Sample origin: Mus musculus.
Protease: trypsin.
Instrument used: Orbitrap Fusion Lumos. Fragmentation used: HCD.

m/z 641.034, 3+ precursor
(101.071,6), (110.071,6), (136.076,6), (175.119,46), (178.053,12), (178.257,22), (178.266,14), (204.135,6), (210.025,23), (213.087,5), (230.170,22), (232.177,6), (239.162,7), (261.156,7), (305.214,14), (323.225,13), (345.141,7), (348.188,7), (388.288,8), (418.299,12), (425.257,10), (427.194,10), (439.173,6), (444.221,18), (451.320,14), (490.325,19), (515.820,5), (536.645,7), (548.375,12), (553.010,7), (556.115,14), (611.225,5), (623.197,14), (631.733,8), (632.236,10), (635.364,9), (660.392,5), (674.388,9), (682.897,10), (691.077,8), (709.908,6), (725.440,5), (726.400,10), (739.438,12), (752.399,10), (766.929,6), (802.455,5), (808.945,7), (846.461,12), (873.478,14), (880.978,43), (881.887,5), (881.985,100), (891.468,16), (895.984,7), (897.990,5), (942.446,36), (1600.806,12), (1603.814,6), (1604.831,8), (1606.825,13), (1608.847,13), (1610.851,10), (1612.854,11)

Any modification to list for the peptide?
Yes, the following: a TMTpro tag on the N-terminus, a TMTpro tag on K2 and carbamidomethylation on C6.

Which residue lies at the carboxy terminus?
Arginine, written R.

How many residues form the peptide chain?
It has 11 residues.

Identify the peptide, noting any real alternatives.
(+304.21)-LK(+304.21)EPQC(+57.02)LPGDR - very high

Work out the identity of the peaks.
175.119 y1, 444.221 y4, 942.446 y8, 752.399 y10++, 418.299 b1, 490.325 b3++, 682.897 b6++, 739.438 b7++, 427.194 y4-NH3, 674.388 b6-NH3++, 101.071 imm. Q, 305.214 tag ion

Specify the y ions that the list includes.
y1, y4, y8 and y10.

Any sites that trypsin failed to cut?
The enzyme failed to cut after K2, giving a count of 1.

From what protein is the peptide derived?
Kinase (Itpkb, B2RXC2), residues 480 to 490.